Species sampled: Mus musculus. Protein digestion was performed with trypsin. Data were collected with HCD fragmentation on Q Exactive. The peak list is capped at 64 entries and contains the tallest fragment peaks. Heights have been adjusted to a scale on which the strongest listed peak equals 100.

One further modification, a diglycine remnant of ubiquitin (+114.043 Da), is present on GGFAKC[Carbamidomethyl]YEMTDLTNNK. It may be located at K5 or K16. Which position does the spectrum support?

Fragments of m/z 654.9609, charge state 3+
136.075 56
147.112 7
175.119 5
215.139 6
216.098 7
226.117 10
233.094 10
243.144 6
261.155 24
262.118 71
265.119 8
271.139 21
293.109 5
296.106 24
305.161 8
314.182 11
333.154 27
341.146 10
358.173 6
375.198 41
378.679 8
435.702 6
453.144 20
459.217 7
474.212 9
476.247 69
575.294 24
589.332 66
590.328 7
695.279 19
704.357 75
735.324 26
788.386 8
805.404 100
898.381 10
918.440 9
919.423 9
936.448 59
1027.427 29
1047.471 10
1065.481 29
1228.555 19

The modification resides on K5; written in full, GGFAK[GG]C[Carbamidomethyl]YEMTDLTNNK. Localization to K5 is in line with y4 at 476.247, y6 at 704.357 and y7 at 805.404; localization to K16 is not.

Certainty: 99%
Explained peaks: 136.075 imm. Y, 147.112 y1, 215.139 int LT, 216.098 int TN, 233.094 int MT, 243.144 y2-H2O, 261.155 y2, 262.118 b3, 305.161 a4, 314.182 int AK[GG], 333.154 b4, 358.173 y3-NH3, 375.198 y3, 453.144 int C[Carbamidomethyl]YE, 459.217 y4-NH3, 474.212 int AK[GG]C[Carbamidomethyl], 476.247 y4, 575.294 b5, 589.332 y5, 695.279 int K[GG]C[Carbamidomethyl]YE, 704.357 y6, 735.324 b6, 788.386 y7-NH3, 805.404 y7, 898.381 b7, 918.440 y8-H2O, 919.423 y8-NH3, 936.448 y8, 1027.427 b8, 1047.471 y9-H2O, 1065.481 y9, 1228.555 y10